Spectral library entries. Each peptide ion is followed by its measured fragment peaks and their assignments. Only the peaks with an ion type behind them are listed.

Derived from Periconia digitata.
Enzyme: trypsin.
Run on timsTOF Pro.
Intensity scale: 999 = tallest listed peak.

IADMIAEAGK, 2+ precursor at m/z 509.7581
275.165, 21 "y(3)"
300.149, 93 "b(3)"
316.168, 14 "int. MIA"
413.186, 45 "b(4)-H2O"
431.195, 76 "b(4)"
475.247, 95 "y(5)"
588.329, 243 "y(6)"
719.371, 181 "y(7)"
834.397, 999 "y(8)"
887.430, 30 "y(9)-H2O"
905.436, 752 "y(9)"
Chance of being right: 0.99

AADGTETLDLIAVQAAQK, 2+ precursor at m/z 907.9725
398.166, 32 "b(5)-H2O"
416.179, 71 "b(5)"
417.251, 64 "y(4)"
545.214, 321 "b(6)"
545.300, 506 "y(5)"
644.364, 386 "y(6)"
646.261, 122 "b(7)"
715.407, 999 "y(7)"
731.356, 174 "a(8)"
741.330, 63 "b(8)-H2O"
759.347, 284 "b(8)"
828.493, 363 "y(8)"
874.370, 509 "b(9)"
898.962, 296 "precursor-H2O++"
941.555, 86 "y(9)"
987.456, 484 "b(10)"
1056.603, 301 "y(10)"
1082.508, 42 "b(11)-H2O"
1100.536, 128 "b(11)"
1169.681, 111 "y(11)"
1171.584, 68 "b(12)"
1252.645, 41 "b(13)-H2O"
1399.772, 188 "y(13)"
1451.747, 53 "b(15)-H2O"
1672.873, 173 "y(16)"
Chance of being right: 0.99

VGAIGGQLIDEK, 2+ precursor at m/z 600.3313
228.130, 58 "b(3)"
313.222, 54 "a(4)"
341.216, 27 "b(4)"
373.207, 11 "y(6)++"
391.177, 48 "y(3)"
486.766, 84 "y(9)++"
504.258, 67 "y(4)"
617.345, 60 "y(5)"
745.397, 41 "y(6)"
781.480, 15 "a(9)"
802.424, 224 "y(7)"
809.478, 24 "b(9)"
841.432, 10 "y(8)-H2O"
842.403, 34 "y(8)-NH3"
859.446, 999 "y(8)"
955.501, 35 "y(9)-NH3"
972.527, 210 "y(9)"
1043.561, 100 "y(10)"
1100.582, 210 "y(11)"
1199.648, 176 "precursor"
Chance of being right: 0.99

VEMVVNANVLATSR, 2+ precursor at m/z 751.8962
360.155, 79 "b(3)"
363.192, 12 "y(3)"
431.230, 19 "a(4)"
434.225, 12 "y(4)"
459.228, 53 "b(4)"
547.313, 62 "y(5)"
558.294, 42 "b(5)"
637.840, 36 "y(12)++"
646.384, 23 "y(6)"
726.343, 25 "b(7)-NH3"
743.379, 92 "b(7)"
760.425, 73 "y(7)"
813.450, 13 "y(8)-H2O"
831.463, 98 "y(8)"
840.402, 22 "b(8)-NH3"
945.507, 318 "y(9)"
1044.556, 999 "y(10)"
1143.642, 77 "y(11)"
1257.632, 13 "y(12)-NH3"
1274.681, 37 "y(12)"
Chance of being right: 0.99

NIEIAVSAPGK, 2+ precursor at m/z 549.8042
301.184, 99 "y(3)"
314.168, 21 "int. EIA"
357.176, 76 "b(3)"
372.226, 26 "y(4)"
441.238, 69 "y(5)-H2O"
459.247, 49 "y(5)"
470.255, 76 "b(4)"
541.308, 24 "b(5)"
558.319, 207 "y(6)"
622.346, 16 "b(6)-H2O"
629.354, 410 "y(7)"
742.441, 551 "y(8)"
780.415, 16 "b(8)-H2O"
853.466, 61 "y(9)-H2O"
871.483, 999 "y(9)"
Chance of being right: 0.99